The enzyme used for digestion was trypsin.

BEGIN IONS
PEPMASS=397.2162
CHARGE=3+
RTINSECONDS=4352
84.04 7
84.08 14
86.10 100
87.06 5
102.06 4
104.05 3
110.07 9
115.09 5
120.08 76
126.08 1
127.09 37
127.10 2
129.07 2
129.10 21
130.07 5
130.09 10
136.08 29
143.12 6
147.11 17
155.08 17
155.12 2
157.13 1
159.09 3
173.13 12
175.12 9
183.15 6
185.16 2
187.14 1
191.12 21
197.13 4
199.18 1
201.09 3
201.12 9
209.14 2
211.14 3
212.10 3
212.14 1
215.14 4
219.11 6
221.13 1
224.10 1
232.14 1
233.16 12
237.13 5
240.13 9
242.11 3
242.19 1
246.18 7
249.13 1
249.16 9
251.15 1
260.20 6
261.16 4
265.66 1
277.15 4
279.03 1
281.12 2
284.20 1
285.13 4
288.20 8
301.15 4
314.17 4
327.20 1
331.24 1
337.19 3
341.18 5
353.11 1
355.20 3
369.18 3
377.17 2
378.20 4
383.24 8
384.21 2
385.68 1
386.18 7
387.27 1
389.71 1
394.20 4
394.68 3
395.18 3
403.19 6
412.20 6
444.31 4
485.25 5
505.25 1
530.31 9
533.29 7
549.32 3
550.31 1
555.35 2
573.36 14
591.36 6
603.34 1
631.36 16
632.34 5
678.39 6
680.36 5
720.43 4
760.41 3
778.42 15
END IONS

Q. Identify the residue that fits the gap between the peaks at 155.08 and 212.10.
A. The gap amounts to 57.02; the matching residue is glycine (G) at residue mass 57.02.

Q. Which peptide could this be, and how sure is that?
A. GPGSIFTFHVK
Reliability: firm, 99%

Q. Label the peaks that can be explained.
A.
y1	147.11
y2	246.18
y3	383.24
y4	530.31
y4²⁺	265.66
y5	631.36
y6	778.42
y6²⁺	389.71
b2	155.08
b3	212.10
y1-H2O	129.10
y1-NH3	130.09
y6-H2O	760.41
b4-H2O	281.12
a2	127.09
SI-CO internal	173.13
SI internal	201.12
HV-CO internal	209.14
PGS-H2O internal	224.10
IF-CO internal	233.16
HV internal	237.13
PGS internal	242.11
IF internal	261.16
FH internal	285.13
PGSI internal	355.20
TFH internal	386.18
TFHV internal	485.25
immonium K-NH3	84.08
immonium L/I	86.10
immonium H	110.07
immonium F	120.08